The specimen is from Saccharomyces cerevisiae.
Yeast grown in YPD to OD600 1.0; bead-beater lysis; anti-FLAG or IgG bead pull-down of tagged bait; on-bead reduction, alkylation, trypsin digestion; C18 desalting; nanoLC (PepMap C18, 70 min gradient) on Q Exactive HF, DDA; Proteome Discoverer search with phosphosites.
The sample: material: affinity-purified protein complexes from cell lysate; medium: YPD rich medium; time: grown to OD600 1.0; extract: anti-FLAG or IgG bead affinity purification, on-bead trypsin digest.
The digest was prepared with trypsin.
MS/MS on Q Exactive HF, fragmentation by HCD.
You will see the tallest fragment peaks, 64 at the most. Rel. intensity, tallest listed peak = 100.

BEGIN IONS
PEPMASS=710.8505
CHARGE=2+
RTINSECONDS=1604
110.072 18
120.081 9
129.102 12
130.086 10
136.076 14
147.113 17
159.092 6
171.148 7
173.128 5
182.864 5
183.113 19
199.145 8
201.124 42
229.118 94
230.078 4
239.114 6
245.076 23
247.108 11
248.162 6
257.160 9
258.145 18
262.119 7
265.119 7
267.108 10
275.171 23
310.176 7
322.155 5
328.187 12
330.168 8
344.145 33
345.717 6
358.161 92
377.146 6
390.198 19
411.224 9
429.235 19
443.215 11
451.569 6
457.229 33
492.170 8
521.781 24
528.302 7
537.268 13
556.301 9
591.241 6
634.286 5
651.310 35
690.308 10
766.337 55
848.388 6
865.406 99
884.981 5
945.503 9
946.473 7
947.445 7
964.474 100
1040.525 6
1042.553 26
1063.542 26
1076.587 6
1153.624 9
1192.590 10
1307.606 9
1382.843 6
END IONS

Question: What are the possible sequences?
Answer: {"LDEVVVDNFDQK": 0.99}

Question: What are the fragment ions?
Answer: 964.474 (y8) | 865.406 (y7) | 229.118 (b2) | 358.161 (b3) | 766.337 (y6) | 201.124 (a2) | 651.310 (y5) | 344.145 (int DEV) | 457.229 (b4) | 1063.542 (y9) | 275.171 (y2) | 245.076 (int DE) | 390.198 (y3) | 429.235 (a4) | 258.145 (y2-NH3) | 147.113 (y1) | 537.268 (y4) | 129.102 (y1-H2O) | 328.187 (int EVV) | 443.215 (int DEVV) | 1192.590 (y10) | 130.086 (y1-NH3) | 257.160 (y2-H2O) | 120.081 (Imm-F) | 556.301 (b5) | 1307.606 (y11) | 330.168 (a3) | 492.170 (int DNFD) | 199.145 (int VV) | 947.445 (y8-NH3) | 528.302 (a5) | 262.119 (int NF) | 171.148 (int VV-CO) | 310.176 (int EVV-H2O) | 946.473 (y8-H2O) | 377.146 (int DNF) | 634.286 (y5-NH3) | 230.078 (int DN)

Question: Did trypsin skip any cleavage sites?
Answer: No missed sites.

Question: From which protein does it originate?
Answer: Heat shock protein 60, mitochondrial (HSP60, P19882), residues 448 to 459.

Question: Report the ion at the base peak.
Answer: The ion at m/z 964.474 is y8, corresponding to the last 8 residues (VVDNFDQK), charge 1+.

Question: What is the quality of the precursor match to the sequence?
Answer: The m/z should be 710.8514 in theory, so the error is -1.2 ppm.